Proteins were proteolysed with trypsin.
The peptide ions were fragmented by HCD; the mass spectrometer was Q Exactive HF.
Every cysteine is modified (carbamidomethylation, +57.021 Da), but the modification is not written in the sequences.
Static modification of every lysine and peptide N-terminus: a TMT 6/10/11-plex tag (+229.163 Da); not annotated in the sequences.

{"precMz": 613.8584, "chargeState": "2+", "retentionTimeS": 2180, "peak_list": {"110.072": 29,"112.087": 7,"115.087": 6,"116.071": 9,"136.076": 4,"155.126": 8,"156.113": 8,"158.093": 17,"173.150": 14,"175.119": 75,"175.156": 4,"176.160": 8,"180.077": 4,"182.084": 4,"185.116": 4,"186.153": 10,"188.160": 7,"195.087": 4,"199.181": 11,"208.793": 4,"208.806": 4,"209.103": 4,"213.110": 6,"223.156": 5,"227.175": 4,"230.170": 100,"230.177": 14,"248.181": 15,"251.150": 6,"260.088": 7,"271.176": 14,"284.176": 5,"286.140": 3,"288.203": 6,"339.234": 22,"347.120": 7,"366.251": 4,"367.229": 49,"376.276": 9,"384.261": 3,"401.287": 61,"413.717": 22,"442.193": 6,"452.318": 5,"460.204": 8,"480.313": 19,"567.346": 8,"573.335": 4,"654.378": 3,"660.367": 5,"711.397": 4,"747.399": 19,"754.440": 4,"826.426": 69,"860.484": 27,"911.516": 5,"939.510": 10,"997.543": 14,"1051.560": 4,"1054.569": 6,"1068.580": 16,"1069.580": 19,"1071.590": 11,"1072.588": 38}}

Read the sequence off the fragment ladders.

The neutral mass is 1225.702 Da for the 2+ precursor at m/z 613.8584.

The y ions, taken from the C-terminus, build up from water plus a proton (19.018):
y1 175.119: +156.101 = R
y2 288.203: +113.084 = L/I
y3 401.287: +113.084 = L/I
y5 573.335: +172.048 = a gap that could be D + G
y6 660.367: +87.032 = S
y7 747.399: +87.032 = S
y8 860.484: +113.085 = L/I
The whole peptide (MH+) lies 366.23 above the last y ion, matching H with the terminal +229.16

b-ion ladder, read starting at the N-terminus, from a single proton (1.007):
b1 367.229: +366.222 = H with the terminal +229.16
b2 480.313: +113.084 = L/I
b3 567.346: +87.033 = S
b4 654.378: +87.032 = S
b5 711.397: +57.019 = G
b6 826.426: +115.029 = D
b7 939.510: +113.084 = L/I
Delta mass, final b ion to full peptide (MH+ minus water): 269.19 = a gap that could be L/I + R

Record: peptide HLSSGDLLR, matched; mass 1225.698 Da, calculated. The masses do not tell L from I, so that choice is not read from the ladders.

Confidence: confident, 99%
Assignments: {"175.119": "y1", "288.203": "y2", "401.287": "y3", "573.335": "y5", "660.367": "y6", "747.399": "y7", "860.484": "y8", "367.229": "b1", "480.313": "b2", "567.346": "b3", "654.378": "b4", "711.397": "b5", "826.426": "b6", "413.717": "b6++", "939.510": "b7", "158.093": "y1-NH3", "271.176": "y2-NH3", "384.261": "y3-NH3", "339.234": "a1", "452.318": "a2", "911.516": "a7", "199.181": "internal LL-CO", "227.175": "internal LL", "260.088": "internal SGD", "286.140": "internal GDL", "347.120": "internal SSGD", "110.072": "Imm-H", "112.087": "Imm-R-NH3", "230.170": "whole tag"}